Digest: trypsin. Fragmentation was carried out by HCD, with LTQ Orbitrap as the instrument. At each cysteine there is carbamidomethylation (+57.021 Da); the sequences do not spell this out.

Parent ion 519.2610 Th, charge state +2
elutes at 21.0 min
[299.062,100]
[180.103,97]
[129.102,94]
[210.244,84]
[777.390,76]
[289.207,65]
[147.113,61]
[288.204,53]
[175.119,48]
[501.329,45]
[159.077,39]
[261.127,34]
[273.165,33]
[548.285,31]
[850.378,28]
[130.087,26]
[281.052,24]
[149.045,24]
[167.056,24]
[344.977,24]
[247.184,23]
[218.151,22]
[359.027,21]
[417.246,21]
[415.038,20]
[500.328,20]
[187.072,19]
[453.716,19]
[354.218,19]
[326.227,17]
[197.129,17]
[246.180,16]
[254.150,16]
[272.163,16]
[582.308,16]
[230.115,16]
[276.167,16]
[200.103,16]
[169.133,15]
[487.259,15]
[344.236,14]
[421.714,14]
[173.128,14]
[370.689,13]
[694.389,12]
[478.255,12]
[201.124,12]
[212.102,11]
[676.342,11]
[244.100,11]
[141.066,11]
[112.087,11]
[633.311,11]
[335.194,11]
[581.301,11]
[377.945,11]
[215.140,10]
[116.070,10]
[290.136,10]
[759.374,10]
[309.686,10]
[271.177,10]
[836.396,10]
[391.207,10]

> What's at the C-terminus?
K, lysine.

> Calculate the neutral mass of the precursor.
The neutral mass is 1036.507 Da, from (m/z − 1.00728) × 2.

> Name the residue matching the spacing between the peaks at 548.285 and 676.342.
Gap 128.057: glutamine (Q), residue mass 128.059.

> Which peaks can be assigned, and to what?
147.113: y1, 218.151: y2, 417.246: y4, 548.285: y5, 676.342: y6, 777.390: y7, 261.127: b2, 129.102: y1-H2O, 130.087: y1-NH3, 201.124: y2-NH3, 759.374: y7-H2O, 453.716: y8-H2O(2+), 197.129: b2-CH4SO, 487.259: parent-CH4SO(2+)

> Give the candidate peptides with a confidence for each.
LM(ox)TQMAQAK (prob. 99%)

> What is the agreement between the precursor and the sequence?
The error is +2.8 ppm, given a calculated m/z of 519.2595.